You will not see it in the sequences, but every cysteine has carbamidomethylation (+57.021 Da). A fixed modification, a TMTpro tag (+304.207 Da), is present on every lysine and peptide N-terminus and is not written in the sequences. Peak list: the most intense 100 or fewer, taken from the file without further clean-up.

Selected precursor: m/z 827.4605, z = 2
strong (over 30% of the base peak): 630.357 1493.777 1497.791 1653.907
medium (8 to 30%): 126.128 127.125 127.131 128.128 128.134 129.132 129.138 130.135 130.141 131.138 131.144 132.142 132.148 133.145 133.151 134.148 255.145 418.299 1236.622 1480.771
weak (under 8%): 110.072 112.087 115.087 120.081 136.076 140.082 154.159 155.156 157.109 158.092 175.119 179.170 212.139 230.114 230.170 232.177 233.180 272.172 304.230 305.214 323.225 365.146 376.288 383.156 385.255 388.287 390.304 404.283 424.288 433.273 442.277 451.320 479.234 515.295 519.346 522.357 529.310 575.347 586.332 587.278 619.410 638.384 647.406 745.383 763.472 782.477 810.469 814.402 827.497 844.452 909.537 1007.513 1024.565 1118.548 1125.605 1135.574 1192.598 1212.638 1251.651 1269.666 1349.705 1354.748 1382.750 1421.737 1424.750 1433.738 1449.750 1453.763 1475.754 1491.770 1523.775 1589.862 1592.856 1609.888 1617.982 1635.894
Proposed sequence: ITQYVDTSGIPR
Chance of being right: 0.99
Next best: none close
Modified residues: only the fixed ones; Formula: C67[13C]7H121N17[15N]2O23; Theoretical neutral mass: 1652.9058 Da; Precursor mass error: +0.4 ppm; Cleavages seen: 11 of 11; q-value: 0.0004; From protein: calcium/calmodulin-dependent protein kinase (CAMK2A, A0A9F5J3K1); Position in protein: 445-456; Neutral mass: 1652.906 Da; Stretches of unproven order: none
Ion assignments: y1 (175.119), y2 (272.172), y3 (385.255), y4 (442.277), y5 (529.310), y6 (630.357), y7 (745.383), y8 (844.452), y9 (1007.513), y10 (1135.574), y11 (1236.622), b1 (418.299), b2 (519.346), b3 (647.406), b4 (810.469), b5 (909.537), b6 (1024.565), b7 (1125.605), b8 (1212.638), b9 (1269.666), b10 (1382.750), y1-18 (157.109), y1-17 (158.092), y2-17 (255.145), y10-17 (1118.548), b9-18 (1251.651), a1 (390.304), a3 (619.410), a4 (782.477), a10 (1354.748), precursor (1653.907), immonium R-17 (112.087), immonium Y (136.076), intact tag (305.214), tag reporter (126.128), tag reporter (127.125), tag reporter (127.131), tag reporter (128.128), tag reporter (128.134), tag reporter (129.132), tag reporter (129.138), tag reporter (130.135), tag reporter (130.141), tag reporter (131.138), tag reporter (131.144), tag reporter (132.142), tag reporter (132.148), tag reporter (133.145), tag reporter (133.151), tag reporter (134.148)

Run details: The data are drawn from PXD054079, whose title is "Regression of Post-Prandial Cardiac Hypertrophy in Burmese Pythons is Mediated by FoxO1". Sample: Python bivittatus. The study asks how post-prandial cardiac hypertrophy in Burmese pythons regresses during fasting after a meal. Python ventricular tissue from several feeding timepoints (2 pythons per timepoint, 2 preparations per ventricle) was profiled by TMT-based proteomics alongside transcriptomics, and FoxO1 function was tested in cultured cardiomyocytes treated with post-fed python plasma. Conditions of this sample: material: heart ventricle tissue; mixed: pooled feeding timepoints (TMT multiplex). For digestion, trypsin was used. Acquisition instrument: Q Exactive HF-X. Charge deconvolution was applied to those fragments whose charge was readable.